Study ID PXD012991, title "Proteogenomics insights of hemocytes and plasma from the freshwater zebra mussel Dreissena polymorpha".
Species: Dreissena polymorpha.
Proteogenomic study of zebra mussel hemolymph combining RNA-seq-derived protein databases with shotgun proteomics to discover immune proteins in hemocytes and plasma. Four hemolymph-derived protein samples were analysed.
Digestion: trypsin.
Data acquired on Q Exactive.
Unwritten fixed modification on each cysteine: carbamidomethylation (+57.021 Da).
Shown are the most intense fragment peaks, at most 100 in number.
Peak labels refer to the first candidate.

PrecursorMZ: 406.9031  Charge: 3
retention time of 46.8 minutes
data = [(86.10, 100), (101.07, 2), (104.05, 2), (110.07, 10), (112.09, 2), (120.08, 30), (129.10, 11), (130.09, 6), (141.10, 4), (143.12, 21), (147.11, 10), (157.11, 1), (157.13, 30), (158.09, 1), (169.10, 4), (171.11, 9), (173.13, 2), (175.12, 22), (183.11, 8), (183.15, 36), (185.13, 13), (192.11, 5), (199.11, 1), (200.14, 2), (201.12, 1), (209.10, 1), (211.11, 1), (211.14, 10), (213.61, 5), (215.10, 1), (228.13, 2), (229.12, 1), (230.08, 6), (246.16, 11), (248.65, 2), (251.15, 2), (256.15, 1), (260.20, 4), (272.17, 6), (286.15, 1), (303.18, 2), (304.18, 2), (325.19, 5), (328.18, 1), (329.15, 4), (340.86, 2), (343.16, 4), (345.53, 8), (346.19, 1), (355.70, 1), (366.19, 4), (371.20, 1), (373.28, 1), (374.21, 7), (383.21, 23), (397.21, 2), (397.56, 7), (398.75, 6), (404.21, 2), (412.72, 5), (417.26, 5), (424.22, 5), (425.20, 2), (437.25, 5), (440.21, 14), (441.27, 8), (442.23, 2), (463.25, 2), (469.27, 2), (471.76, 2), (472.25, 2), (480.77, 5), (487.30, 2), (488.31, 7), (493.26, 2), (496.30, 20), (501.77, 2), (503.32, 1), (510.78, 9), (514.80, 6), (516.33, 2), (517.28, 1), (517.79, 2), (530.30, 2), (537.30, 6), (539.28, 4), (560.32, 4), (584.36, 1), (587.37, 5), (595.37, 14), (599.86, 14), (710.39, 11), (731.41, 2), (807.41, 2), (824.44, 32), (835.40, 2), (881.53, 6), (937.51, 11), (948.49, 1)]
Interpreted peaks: {"y1 +R": 175.12, "y2 +A": 246.16, "y3 +H": 383.21, "y3++": 192.11, "y4 +I": 496.30, "y4++": 248.65, "y5 +V": 595.37, "y6 +D": 710.39, "y6++": 355.70, "y7 +N": 824.44, "y7++": 412.72, "y8 +L": 937.51, "y8++": 469.27, "y9++ +P": 517.79, "y9+++": 345.53, "b2 +IA": 185.13, "y1-H2O": 157.11, "y1-NH3": 158.09, "y3-NH3": 366.19, "y7-NH3": 807.41, "y7-NH3++": 404.21, "a2": 157.13, "internal AP-CO": 141.10, "internal AP": 169.10, "internal PL-CO": 183.15, "internal LN-CO": 200.14, "internal HA": 209.10, "internal PL": 211.14, "internal DV": 215.10, "internal LN": 228.13, "internal ND": 230.08, "internal IH": 251.15, "internal PLN": 325.19, "internal DVI": 328.18, "internal NDV": 329.15, "internal LND": 343.16, "internal PLND": 440.21, "internal LNDV": 442.23, "internal PLNDV": 539.28, "immonium L/I": 86.10, "immonium H": 110.07, "immonium R-NH3": 112.09}
First choice: IAPLNDVIHAR (prob. 0.99)
Modifications: none
Formula: C54H91N17O15
Calculated monoisotopic mass: 1217.6881 Da
Precursor mass error: -0.5 ppm
Backbone bonds with an ion: 9 of 10
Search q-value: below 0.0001
Protein match: Uncharacterized protein (DPMN_185132, A0A9D4DLL6)
Residues: 165-175
Organism: Dreissena polymorpha
Observed mass: 1217.687 Da
Probable second peptide in the scan: RFLVSQLAAGR [z=3] - y3 303.18, b2 304.18, y4 374.21, b3 417.26, y5 487.30, b4 516.33